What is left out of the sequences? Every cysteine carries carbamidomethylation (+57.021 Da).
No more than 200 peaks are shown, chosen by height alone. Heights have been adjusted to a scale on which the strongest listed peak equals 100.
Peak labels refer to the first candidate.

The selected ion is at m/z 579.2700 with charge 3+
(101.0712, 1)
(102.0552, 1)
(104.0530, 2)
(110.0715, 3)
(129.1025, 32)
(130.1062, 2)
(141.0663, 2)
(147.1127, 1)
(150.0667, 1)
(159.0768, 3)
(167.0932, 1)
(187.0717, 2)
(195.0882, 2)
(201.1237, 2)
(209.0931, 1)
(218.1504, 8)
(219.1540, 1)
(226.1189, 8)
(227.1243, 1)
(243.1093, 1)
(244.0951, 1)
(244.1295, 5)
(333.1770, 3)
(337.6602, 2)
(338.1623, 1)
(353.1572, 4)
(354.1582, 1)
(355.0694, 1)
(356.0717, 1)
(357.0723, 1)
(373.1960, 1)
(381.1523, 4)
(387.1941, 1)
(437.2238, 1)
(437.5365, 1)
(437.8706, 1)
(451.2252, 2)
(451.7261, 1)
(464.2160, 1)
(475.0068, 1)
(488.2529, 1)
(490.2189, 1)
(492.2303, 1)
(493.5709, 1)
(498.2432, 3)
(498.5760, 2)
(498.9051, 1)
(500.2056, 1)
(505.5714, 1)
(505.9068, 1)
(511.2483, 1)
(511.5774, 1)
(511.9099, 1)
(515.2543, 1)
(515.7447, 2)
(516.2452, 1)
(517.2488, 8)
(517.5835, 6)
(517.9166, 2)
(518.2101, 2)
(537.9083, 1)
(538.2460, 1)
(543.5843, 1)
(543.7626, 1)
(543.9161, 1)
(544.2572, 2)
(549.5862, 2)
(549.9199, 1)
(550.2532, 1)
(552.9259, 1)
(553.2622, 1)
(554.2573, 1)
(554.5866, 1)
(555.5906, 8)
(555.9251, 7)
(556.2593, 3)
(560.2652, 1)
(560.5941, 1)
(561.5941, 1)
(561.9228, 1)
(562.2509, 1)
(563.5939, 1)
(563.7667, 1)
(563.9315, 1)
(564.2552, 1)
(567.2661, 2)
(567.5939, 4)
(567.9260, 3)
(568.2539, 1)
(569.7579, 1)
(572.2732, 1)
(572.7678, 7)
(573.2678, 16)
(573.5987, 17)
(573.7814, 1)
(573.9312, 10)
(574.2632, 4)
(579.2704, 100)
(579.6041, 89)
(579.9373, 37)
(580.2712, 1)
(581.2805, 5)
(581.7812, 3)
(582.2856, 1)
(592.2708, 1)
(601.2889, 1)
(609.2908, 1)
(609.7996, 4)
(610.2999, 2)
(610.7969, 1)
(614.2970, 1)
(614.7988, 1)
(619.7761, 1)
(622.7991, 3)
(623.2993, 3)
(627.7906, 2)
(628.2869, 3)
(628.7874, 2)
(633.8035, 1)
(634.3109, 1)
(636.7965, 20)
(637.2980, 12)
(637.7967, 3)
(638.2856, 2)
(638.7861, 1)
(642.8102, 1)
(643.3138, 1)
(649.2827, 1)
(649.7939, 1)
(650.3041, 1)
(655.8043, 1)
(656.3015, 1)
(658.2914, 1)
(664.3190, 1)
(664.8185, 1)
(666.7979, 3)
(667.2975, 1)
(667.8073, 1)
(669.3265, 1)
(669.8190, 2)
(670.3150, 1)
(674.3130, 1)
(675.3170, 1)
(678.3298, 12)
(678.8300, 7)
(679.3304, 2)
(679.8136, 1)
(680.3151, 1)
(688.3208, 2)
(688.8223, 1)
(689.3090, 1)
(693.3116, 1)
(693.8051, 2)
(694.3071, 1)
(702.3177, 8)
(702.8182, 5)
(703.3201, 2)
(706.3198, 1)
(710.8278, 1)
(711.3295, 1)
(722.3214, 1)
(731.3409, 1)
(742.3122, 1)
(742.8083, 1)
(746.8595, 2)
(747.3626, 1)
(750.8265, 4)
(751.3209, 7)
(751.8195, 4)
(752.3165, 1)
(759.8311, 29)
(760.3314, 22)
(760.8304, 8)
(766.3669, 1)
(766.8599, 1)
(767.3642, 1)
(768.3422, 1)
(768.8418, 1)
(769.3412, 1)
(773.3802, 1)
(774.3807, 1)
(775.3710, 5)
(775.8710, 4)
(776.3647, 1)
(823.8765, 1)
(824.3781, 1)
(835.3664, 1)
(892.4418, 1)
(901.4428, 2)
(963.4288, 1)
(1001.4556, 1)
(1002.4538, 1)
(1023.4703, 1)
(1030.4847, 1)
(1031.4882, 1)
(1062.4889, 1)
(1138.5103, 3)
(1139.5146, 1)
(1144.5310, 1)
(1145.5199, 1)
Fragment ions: 218.1504 y2 +KA; 333.1770 y3 +D; 167.0932 y3²⁺; 464.2160 y4 +M; 706.3198 y6 +NQ; 835.3664 y7 +E; 963.4288 y8 +Q; 1062.4889 y9 +V; 609.7996 y10²⁺ +R; 678.3298 y11²⁺ +H; 746.8595 y12²⁺ +H; 498.2432 y12³⁺; 775.3710 y13²⁺ +G; 517.2488 y13³⁺; 560.2652 y14³⁺ +E; 187.0717 b2 +GE; 244.0951 b3 +G; 381.1523 b4 +H; 518.2101 b5 +H; 674.3130 b6 +R; 337.6602 b6²⁺; 773.3802 b7 +V; 387.1941 b7²⁺; 901.4428 b8 +Q; 451.2252 b8²⁺; 1030.4847 b9 +E; 515.7447 b9²⁺; 1144.5310 b10 +N; 572.7678 b10²⁺; 636.7965 b11²⁺ +Q; 702.3177 b12²⁺ +M; 759.8311 b13²⁺ +D; 823.8765 b14²⁺ +K; 201.1237 y2-NH3; 601.2889 y10-NH3²⁺; 669.3265 y11-H2O²⁺; 669.8190 y11-NH3²⁺; 766.3669 y13-H2O²⁺; 766.8599 y13-NH3²⁺; 500.2056 b5-H2O; 656.3015 b6-H2O; 563.7667 b10-H2O²⁺; 564.2552 b10-NH3²⁺; 627.7906 b11-H2O²⁺; 628.2869 b11-NH3²⁺; 693.3116 b12-H2O²⁺; 693.8051 b12-NH3²⁺; 750.8265 b13-H2O²⁺; 751.3209 b13-NH3²⁺; 159.0768 a2; 353.1572 a4; 490.2189 a5; 573.2678 prec-H2O³⁺; 579.2704 prec³⁺; 195.0882 int GH; 243.1093 int NQ; 244.1295 int DK; 101.0712 imm Q; 102.0552 imm E; 104.0530 imm M; 110.0715 imm H; 219.1540 y2 M+1; 338.1623 b6²⁺ M+1; 354.1582 a4 M+1; 451.7261 b8²⁺ M+1; 498.5760 y12³⁺ M+1; 516.2452 b9²⁺ M+1; 517.5835 y13³⁺ M+1; 517.9166 y13³⁺ M+2; 573.5987 prec-H2O³⁺ M+1; 573.9312 prec-H2O³⁺ M+2; 574.2632 prec-H2O³⁺ M+3; 579.6041 prec³⁺ M+1; 579.9373 prec³⁺ M+2; 580.2712 prec³⁺ M+3; 610.2999 y10²⁺ M+1; 610.7969 y10²⁺ M+2; 628.7874 b11-NH3²⁺ M+1; 637.2980 b11²⁺ M+1; 637.7967 b11²⁺ M+2; 670.3150 y11-NH3²⁺ M+1; 675.3170 b6 M+1; 678.8300 y11²⁺ M+1; 679.3304 y11²⁺ M+2; 694.3071 b12-NH3²⁺ M+1; 702.8182 b12²⁺ M+1; 703.3201 b12²⁺ M+2; 747.3626 y12²⁺ M+1; 751.8195 b13-NH3²⁺ M+1; 752.3165 b13-NH3²⁺ M+2; 760.3314 b13²⁺ M+1; 760.8304 b13²⁺ M+2; 767.3642 y13-NH3²⁺ M+1; 774.3807 b7 M+1; 775.8710 y13²⁺ M+1; 824.3781 b14²⁺ M+1; 1031.4882 b9 M+1
Peptide: GEGHHRVQENQMDKA
Certainty: 99%
Modifications: none
Calculated monoisotopic mass: 1734.7856 Da
Mass error: +1.5 ppm
Explained intensity: 77%
Bonds covered: 14 of 14
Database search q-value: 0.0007

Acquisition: Sample: Homo sapiens. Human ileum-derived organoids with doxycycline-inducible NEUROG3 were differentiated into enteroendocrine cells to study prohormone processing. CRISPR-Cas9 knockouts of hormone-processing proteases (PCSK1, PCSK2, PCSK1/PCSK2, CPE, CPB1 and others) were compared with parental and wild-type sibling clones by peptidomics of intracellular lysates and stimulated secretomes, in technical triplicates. Sample details: genotype: wild type. Sample preparation did not include digestion with a protease. The experiment used Orbitrap Exploris 480 as its mass spectrometer.